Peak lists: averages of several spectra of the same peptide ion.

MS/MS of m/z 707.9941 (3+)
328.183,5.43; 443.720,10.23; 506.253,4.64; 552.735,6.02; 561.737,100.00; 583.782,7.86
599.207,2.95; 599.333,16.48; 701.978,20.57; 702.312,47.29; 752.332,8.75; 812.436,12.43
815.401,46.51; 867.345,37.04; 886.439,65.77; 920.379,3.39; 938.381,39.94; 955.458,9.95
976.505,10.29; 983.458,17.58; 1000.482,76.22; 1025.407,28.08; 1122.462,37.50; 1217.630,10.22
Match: KLEDLSEANPSADMDEMVK (very high)
Interpreted peaks: 506.25 [y4], 752.33 [y6 +MD], 867.35 [y7 +D], 938.38 [y8 +A], 1025.41 [y9 +S], 1122.46 [y10 +P], 561.74 [y10^2+], 599.33 [b5], 815.40 [b7 +SE], 886.44 [b8 +A], 443.72 [b8^2+], 1000.48 [b9 +N], 920.38 [y8-H2O], 552.74 [y10-H2O^2+], 983.46 [b9-NH3], 583.78 [b11-H2O^2+], 701.98 [precursor-H2O^3+], 702.31 [precursor-NH3^3+]

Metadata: Derived from Zea mays. Peptides were fragmented with CID.